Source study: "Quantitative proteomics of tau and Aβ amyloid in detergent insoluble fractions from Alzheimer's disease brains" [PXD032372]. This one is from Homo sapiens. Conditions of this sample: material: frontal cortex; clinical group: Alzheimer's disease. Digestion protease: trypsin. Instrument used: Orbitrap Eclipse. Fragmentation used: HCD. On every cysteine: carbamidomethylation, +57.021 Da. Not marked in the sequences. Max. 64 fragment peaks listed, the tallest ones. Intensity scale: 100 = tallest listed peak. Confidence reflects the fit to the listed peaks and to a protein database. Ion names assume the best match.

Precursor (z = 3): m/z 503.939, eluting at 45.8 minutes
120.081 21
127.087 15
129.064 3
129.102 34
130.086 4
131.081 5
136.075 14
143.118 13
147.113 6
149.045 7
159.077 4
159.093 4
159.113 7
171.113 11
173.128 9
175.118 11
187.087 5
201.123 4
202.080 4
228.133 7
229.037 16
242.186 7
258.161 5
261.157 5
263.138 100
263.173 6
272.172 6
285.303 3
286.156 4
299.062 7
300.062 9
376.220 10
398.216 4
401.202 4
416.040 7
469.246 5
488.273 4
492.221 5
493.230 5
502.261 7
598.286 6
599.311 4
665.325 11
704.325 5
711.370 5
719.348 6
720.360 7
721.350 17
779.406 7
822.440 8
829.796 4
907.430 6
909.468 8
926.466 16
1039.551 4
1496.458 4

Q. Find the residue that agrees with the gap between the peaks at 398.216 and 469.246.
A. That is a gap of 71.030, so it matches alanine (A) (residue mass 71.037).

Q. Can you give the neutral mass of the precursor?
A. 1508.795 Da, obtained as 3 × (m/z − 1.00728).

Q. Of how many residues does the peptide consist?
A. It contains 14 residues.

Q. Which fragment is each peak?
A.
147.113  y1
261.157  y2
131.081  y2^2
398.216  y3
469.246  y4
598.286  y5
711.370  y6
926.466  y8
1039.551  y9
171.113  b2
129.102  y1-H2O
130.086  y1-NH3
143.118  a2
242.186  a3

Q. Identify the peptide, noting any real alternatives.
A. VAVNSLSQLEAHNK
Estimated confidence: confident, 99%
Close rivals: none close

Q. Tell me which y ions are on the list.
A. y1, y2, y3, y4, y5, y6, y8 and y9.